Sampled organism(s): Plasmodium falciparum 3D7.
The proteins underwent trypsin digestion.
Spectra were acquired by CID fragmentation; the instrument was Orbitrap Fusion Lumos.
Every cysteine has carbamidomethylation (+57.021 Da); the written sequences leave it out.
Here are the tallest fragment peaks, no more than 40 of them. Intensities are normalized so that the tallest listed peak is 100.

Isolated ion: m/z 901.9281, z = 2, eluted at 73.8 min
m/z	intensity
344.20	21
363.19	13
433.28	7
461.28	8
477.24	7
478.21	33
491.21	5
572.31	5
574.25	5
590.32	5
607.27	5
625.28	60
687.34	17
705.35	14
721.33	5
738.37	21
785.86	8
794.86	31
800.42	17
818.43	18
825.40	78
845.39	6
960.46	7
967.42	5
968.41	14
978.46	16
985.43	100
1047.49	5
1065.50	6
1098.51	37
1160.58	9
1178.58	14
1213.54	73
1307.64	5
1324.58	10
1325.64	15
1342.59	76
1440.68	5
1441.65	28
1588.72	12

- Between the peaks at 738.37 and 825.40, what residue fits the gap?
  They sit 87.03 apart, and that matches serine (S) (residue mass 87.03).

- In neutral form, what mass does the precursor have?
  Using (m/z − 1.00728) × 2, the mass is 1801.842 Da.

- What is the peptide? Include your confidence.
  1. ITFVEDLCSLFDTDK | very strong, 99%

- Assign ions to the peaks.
  985.43 (y8) | 825.40 (y7) | 1342.59 (y11) | 1213.54 (y10) | 625.28 (y5) | 1098.51 (y9) | 478.21 (y4) | 794.86 (y13 2+) | 1441.65 (y12) | 344.20 (b3-H2O) | 738.37 (y6) | 818.43 (b7) | 687.34 (b6-H2O) | 800.42 (b7-H2O) | 978.46 (b8) | 1325.64 (b11) | 705.35 (b6) | 968.41 (y8-NH3) | 1178.58 (b10) | 363.19 (y3) | 1588.72 (y13) | 1324.58 (y11-H2O) | 1160.58 (b10-H2O) | 785.86 (y13-H2O 2+) | 461.28 (b4) | 477.24 (TFVE internal) | 433.28 (a4) | 960.46 (b8-H2O) | 845.39 (y14 2+) | 1065.50 (b9) | 967.42 (y8-H2O) | 590.32 (b5) | 721.33 (y12 2+) | 1440.68 (b12) | 1047.49 (b9-H2O) | 1307.64 (b11-H2O) | 607.27 (y10 2+) | 572.31 (b5-H2O)

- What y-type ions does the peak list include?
  y3, y4, y5, y6, y7, y8, y9, y10, y11, y12, y13 and y14.

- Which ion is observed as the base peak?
  That peak, m/z 985.43, is y8: the last 8 residues (CSLFDTDK), charge 1+.

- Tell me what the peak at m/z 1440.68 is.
  That's b12 at m/z 1440.68, in other words the first 12 residues (ITFVEDLCSLFD), charge 1+.